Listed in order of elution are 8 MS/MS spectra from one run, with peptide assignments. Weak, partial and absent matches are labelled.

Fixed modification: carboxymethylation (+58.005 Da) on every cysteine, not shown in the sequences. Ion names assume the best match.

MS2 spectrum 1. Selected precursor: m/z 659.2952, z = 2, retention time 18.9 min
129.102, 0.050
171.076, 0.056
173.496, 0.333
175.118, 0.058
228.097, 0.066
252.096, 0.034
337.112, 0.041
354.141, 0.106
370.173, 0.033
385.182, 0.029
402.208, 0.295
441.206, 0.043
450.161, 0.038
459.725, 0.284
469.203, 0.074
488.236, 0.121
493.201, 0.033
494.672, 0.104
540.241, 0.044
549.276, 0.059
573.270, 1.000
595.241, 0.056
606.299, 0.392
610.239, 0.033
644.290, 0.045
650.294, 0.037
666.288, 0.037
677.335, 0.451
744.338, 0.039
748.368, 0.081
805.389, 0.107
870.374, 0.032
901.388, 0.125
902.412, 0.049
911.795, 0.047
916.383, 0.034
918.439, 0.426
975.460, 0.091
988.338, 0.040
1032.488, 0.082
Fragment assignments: none made
Proposed peptides: unknown
Observed mass: 1316.576 Da

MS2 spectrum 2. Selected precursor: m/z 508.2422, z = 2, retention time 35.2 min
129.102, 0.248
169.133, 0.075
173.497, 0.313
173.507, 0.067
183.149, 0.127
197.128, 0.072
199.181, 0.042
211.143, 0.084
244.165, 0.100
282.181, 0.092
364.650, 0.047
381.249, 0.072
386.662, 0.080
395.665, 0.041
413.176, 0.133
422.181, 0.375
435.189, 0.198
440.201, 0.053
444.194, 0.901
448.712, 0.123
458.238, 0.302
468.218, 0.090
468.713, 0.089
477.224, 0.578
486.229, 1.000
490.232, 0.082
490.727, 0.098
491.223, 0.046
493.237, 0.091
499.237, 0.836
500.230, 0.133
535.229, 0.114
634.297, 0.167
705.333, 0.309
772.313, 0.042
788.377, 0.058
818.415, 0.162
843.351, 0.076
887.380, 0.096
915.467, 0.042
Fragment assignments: none made
Proposed peptides: none found
Observed mass: 1014.470 Da
Part of the spectrum fits: VPLAVACQR (2+, m/z 507.77): 197.128 b2 | 381.249 b4 | 535.229 y4 | 634.297 y5 | 705.333 y6 | 818.415 y7 | 915.467 y8

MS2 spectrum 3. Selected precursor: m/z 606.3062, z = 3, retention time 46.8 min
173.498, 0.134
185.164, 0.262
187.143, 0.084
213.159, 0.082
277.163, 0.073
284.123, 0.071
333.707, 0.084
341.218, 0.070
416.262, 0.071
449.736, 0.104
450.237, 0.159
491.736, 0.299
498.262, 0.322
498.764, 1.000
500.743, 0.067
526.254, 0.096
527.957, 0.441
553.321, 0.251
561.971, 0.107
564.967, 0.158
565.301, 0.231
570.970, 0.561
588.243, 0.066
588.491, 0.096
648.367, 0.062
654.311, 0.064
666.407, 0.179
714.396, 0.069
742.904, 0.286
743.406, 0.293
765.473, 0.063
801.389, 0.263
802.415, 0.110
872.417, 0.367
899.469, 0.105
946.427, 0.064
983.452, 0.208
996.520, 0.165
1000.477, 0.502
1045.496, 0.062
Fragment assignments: none made
Proposed peptides: not identified
Observed mass: 1815.897 Da
Part of the spectrum fits: LVQAFQYTDK (2+, m/z 606.82): 213.159 b2 | 341.218 b3 | 526.254 y4 | 654.311 y5 | 872.417 y7 | 1000.477 y8

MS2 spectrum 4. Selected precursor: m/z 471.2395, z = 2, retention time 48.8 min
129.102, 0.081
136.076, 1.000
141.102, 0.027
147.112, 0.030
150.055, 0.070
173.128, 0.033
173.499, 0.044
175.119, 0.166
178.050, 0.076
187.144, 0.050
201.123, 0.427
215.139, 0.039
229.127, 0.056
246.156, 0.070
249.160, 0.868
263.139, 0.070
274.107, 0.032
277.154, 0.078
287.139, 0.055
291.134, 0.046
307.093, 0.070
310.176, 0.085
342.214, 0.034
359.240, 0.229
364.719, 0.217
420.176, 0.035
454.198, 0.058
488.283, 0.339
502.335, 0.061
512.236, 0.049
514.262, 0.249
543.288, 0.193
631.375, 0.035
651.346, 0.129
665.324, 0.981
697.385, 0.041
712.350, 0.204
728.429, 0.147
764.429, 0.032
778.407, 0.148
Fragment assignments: none made
Proposed peptides: no peptide assigned
Observed mass: 940.464 Da

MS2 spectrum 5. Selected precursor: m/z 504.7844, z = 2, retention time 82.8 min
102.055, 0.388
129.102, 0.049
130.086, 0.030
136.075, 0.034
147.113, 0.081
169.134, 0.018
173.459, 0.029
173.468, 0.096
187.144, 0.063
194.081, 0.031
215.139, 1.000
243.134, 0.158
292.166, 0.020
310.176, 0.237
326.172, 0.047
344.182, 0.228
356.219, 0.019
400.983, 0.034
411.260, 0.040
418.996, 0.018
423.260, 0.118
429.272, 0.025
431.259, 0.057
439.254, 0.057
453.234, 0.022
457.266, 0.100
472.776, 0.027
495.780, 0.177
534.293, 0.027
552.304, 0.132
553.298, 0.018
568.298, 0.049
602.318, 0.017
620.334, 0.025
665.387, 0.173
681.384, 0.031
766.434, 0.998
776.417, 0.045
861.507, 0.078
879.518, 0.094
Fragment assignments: none made
Proposed peptides: unassigned
Observed mass: 1007.554 Da

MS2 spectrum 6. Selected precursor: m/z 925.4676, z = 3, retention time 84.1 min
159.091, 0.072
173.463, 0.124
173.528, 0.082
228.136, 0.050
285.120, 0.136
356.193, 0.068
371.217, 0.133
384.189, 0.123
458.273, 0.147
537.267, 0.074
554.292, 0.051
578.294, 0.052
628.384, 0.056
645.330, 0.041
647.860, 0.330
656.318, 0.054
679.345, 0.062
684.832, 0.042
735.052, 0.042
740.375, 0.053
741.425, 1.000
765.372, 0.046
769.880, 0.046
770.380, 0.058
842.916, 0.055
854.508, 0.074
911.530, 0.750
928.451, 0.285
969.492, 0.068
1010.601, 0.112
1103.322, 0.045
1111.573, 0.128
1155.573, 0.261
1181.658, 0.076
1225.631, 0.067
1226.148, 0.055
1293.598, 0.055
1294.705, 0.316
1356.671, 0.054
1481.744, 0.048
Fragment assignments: none made
Proposed peptides: no confident match
Observed mass: 2773.381 Da

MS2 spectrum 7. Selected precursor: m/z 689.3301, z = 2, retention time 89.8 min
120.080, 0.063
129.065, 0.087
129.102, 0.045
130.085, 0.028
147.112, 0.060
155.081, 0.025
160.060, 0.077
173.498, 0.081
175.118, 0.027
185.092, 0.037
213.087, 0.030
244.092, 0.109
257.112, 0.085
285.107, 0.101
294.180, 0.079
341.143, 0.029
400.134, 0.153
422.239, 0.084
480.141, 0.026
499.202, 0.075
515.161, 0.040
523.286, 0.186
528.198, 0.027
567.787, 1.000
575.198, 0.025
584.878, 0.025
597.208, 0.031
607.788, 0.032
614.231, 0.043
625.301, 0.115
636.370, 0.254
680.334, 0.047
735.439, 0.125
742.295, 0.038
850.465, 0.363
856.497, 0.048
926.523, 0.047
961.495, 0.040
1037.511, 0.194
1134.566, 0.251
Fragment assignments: none made
Proposed peptides: no confident match
Observed mass: 1376.646 Da

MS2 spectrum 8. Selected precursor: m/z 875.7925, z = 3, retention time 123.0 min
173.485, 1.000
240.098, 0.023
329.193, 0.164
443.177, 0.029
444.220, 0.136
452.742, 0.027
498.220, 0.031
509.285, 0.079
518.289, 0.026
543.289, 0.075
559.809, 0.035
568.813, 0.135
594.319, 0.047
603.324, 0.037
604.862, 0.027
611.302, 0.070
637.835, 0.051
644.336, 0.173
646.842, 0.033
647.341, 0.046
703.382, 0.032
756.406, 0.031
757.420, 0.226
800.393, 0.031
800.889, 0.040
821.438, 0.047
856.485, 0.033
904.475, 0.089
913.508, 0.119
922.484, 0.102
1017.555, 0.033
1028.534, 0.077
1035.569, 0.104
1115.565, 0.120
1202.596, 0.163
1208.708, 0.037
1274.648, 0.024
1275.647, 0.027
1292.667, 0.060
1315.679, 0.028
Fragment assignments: none made
Proposed peptides: no reliable match
Observed mass: 2624.356 Da

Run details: Sample species: Sus scrofa. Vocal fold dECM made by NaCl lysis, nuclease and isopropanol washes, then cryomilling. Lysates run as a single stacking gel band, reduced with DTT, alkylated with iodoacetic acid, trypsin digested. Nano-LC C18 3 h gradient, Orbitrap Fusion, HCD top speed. The sample: material: vocal fold; treatment: native (not decellularized). Peptides were produced with trypsin as the protease. Source instrument: Orbitrap Fusion.